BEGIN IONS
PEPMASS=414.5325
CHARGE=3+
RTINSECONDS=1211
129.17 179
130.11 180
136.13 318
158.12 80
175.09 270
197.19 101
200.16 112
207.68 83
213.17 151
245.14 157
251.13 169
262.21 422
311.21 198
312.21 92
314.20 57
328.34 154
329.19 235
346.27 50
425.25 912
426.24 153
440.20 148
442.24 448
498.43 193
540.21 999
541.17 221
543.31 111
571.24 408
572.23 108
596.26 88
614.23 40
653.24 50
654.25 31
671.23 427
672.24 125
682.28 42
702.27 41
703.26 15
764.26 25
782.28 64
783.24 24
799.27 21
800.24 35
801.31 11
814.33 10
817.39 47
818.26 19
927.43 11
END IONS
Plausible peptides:
- KAEIEMDYSR, probability 99%
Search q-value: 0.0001; Source protein: SLIT-ROBO Rho GTPase-activating protein 2 (Srgap2, Q91Z67); Species: Mus musculus; Precursor neutral mass: 1240.576 Da; Order not shown by the fragments: K1-A2
Assignments: 175.09 [y1] | 262.21 [y2] | 425.25 [y3] | 213.17 [y3++] | 540.21 [y4] | 671.23 [y5] | 800.24 [y6] | 200.16 [b2] | 329.19 [b3] | 442.24 [b4] | 571.24 [b5] | 702.27 [b6] | 817.39 [b7] | 158.12 [y1-NH3] | 245.14 [y2-NH3] | 653.24 [y5-H2O] | 782.28 [y6-H2O] | 311.21 [b3-H2O] | 799.27 [b7-H2O] | 136.13 [Y immonium] | 426.24 [y3 M+1] | 541.17 [y4 M+1] | 572.23 [b5 M+1] | 672.24 [y5 M+1] | 703.26 [b6 M+1] | 801.31 [y6 M+1] | 818.26 [b7 M+1]

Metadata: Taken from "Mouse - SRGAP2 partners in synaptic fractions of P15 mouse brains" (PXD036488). The sample was sourced from Mus musculus. The sample: strain: Swiss; material: brain synaptic membrane fraction; time: postnatal day 15; extract: co-immunoprecipitation, on-bead tryptic digest. Peptides were generated by digestion with trypsin. The measurements used Orbitrap Fusion as the mass spectrometer and HCD for fragmentation. Fragment masses are of low resolution, good to about 0.5 m/z.